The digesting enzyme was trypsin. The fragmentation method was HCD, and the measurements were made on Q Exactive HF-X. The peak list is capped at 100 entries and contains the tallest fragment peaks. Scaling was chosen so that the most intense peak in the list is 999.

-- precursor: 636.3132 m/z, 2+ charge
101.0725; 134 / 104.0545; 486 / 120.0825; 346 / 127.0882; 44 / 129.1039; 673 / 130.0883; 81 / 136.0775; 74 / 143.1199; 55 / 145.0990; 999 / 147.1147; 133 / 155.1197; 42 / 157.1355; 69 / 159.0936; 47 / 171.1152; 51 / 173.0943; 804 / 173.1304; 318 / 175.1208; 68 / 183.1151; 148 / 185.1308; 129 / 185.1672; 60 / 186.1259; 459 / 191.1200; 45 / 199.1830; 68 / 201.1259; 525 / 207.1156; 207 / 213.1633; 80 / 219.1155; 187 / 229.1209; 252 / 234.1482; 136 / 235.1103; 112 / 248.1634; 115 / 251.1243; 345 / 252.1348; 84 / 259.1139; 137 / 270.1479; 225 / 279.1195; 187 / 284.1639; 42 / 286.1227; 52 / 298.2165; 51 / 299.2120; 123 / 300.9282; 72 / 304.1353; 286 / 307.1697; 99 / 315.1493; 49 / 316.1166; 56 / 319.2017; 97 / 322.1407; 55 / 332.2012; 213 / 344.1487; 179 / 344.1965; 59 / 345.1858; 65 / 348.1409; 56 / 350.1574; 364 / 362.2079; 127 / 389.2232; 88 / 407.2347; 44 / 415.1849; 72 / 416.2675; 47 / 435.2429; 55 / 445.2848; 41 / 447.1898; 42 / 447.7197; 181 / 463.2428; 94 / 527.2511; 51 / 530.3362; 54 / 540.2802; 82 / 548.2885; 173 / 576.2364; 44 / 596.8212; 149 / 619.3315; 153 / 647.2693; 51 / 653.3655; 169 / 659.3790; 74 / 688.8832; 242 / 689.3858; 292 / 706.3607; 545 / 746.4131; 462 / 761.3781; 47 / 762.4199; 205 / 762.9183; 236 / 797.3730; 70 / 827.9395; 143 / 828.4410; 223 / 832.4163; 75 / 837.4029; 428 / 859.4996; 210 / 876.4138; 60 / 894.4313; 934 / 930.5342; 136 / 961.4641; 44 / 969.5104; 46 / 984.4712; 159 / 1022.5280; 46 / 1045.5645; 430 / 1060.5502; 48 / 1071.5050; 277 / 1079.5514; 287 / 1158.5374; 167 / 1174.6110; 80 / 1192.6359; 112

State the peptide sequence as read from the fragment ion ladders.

With a charge of 2+, the precursor at m/z 636.3132 amounts to 1270.612 Da as a neutral molecule.

In the y series, reading runs from the C-terminus and begins at water plus a proton (19.018):
y1 147.1147: +128.0969 = K
y2 234.1482: +87.0335 = S
y3 362.2079: +128.0597 = Q
y4 548.2885: +186.0806 = W
y5 619.3315: +71.0430 = A
y6 706.3607: +87.0292 = S
y7 837.4029: +131.0422 = M
y8 984.4712: +147.0683 = F
y9 1071.5050: +87.0338 = S
y10 1158.5374: +87.0324 = S
Remainder from the last y ion to MH+: 113.08 = L/I

Assigned peptide LSSFMSAWQSK, theoretical mass 1270.602 Da. The masses do not tell L from I, so that choice is not read from the ladders.

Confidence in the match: probable
Assigned peaks: y1-H2O 129.1039, y6 706.3607, b2 201.1259, immonium M 104.0545, y7 837.4029, immonium F 120.0825, a2 173.1304, y9 1071.5050, b3-H2O 270.1479, y4 548.2885, y10 1158.5374, y8 984.4712, y5 619.3315, b2-H2O 183.1151, y2 234.1482, immonium Q 101.0725, y1 147.1147, y3 362.2079, y1-NH3 130.0883, y3-H2O 344.1965, y9-H2O++ 527.2511, immonium W 159.0936